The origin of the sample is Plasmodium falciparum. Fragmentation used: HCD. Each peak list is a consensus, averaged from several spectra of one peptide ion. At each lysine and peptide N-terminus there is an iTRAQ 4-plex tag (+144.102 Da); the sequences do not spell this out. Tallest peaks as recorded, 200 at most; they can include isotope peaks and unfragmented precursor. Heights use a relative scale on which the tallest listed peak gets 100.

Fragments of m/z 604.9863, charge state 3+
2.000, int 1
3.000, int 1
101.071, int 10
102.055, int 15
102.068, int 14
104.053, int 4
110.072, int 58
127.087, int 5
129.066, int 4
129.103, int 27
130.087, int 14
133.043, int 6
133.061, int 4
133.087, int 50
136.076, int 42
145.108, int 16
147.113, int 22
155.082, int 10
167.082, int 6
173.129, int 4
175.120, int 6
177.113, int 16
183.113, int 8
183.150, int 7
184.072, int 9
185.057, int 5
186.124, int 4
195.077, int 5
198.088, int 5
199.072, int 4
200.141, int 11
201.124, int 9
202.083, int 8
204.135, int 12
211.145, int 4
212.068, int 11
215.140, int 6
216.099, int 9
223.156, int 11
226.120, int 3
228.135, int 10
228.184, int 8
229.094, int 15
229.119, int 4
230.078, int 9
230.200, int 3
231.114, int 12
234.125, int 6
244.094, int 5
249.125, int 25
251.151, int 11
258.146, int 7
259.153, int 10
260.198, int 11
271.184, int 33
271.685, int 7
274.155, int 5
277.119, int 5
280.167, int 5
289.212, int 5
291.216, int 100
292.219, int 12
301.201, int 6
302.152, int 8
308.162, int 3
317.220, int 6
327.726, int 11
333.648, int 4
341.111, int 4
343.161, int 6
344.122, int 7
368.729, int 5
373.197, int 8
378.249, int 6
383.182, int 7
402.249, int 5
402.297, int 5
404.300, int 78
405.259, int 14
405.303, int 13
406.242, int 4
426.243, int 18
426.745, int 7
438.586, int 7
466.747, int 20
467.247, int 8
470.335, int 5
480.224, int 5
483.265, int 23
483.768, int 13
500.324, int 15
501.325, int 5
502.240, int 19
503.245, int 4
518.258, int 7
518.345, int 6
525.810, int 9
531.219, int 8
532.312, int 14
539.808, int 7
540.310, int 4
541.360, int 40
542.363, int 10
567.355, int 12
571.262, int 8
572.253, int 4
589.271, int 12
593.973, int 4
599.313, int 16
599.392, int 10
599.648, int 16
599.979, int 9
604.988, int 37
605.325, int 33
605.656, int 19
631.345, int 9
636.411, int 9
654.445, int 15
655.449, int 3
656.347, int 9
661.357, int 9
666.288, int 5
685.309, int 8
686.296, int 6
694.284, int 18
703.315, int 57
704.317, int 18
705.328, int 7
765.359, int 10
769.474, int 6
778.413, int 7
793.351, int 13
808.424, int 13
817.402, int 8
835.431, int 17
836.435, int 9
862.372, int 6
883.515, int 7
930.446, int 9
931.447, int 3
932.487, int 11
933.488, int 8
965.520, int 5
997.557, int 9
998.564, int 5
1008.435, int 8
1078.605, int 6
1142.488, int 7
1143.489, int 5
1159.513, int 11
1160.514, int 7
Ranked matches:
1) NNESNINNDLHIK	high, 99%
Elemental formula: C70[13C]6H125N23[15N]2O26
Share of listed intensity explained: 44%
Backbone bonds with an ion: 12 of 12
Stretches of unproven order: none
Ions assigned: 102.06 (imm E); 110.07 (imm H); 145.11 (intact tag); 259.15 (b1); 271.18 (y3^2); 271.69 (y3^2 13C); 291.22 (y1); 292.22 (y1 13C); 327.73 (y4^2); 343.16 (internal NDL); 344.12 (internal NND); 373.20 (b2); 404.30 (y2); 405.30 (y2 13C); 480.22 (internal NDLH); 502.24 (b3); 503.25 (b3 13C); 541.36 (y3); 542.36 (y3 13C); 571.26 (b4-18); 589.27 (b4); 599.31 (precursor-17^3); 599.65 (precursor-17^3 13C); 599.98 (precursor-17^3 13C2); 604.99 (precursor^3); 605.33 (precursor^3 13C); 605.66 (precursor^3 13C2); 654.45 (y4); 655.45 (y4 13C); 685.31 (b5-18); 686.30 (b5-17); 703.32 (b5); 704.32 (b5 13C); 705.33 (b11^2); 769.47 (y5); 883.52 (y6); 930.45 (b7); 931.45 (b7 13C); 997.56 (y7); 998.56 (y7 13C); 1142.49 (b9-17); 1143.49 (b9-17 13C); 1159.51 (b9); 1160.51 (b9 13C)